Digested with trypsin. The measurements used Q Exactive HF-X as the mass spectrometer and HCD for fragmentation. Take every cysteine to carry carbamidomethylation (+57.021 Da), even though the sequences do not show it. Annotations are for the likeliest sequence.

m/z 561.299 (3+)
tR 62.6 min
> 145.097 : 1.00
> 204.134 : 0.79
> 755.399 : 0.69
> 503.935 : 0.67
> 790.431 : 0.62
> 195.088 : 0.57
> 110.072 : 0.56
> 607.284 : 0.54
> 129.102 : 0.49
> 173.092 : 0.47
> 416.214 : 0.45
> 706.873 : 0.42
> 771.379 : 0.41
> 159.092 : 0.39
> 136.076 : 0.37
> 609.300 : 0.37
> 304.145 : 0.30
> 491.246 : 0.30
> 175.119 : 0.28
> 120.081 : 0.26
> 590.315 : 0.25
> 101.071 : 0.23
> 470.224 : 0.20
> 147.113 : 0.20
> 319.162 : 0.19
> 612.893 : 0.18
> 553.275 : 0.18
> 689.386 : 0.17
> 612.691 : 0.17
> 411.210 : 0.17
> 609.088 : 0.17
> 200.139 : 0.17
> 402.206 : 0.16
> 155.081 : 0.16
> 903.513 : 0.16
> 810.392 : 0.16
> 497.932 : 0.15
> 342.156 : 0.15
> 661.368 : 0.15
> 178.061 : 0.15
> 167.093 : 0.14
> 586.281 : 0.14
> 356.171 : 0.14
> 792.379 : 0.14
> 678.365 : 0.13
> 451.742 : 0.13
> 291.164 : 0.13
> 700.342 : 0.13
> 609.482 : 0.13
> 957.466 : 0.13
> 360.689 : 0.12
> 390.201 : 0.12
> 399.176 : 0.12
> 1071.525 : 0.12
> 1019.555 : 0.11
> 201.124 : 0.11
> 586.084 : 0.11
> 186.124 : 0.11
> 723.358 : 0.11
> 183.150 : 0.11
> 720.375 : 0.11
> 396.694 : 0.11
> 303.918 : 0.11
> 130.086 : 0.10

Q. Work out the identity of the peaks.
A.
y1 147.11
y2 204.13
y3 319.16
y4 390.20
y5 491.25
y6 590.32
y7 689.39
y8 790.43
y9 903.51
y13++ 678.37
y14++ 706.87
y15++ 755.40
y15+++ 503.94
b2 173.09
y1-H2O 129.10
y1-NH3 130.09
y2-H2O 186.12
b2-H2O 155.08
a2 145.10
int. PGSLD 470.22
int. PGSLDH 607.28
imm H 110.07

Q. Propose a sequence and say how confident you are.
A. TAPGSLDHITVVTADGK
Conf.: 99%
Other contenders: none found
Probable second peptide in the scan: GHFGPINSVAFHPDGK/3 at m/z 560.62, with b2 195.09, b3 342.16, b4 399.18, y4 416.21, y5 553.28, y6 700.34, b7 723.36, y7 771.38, b8 810.39, y10 1071.53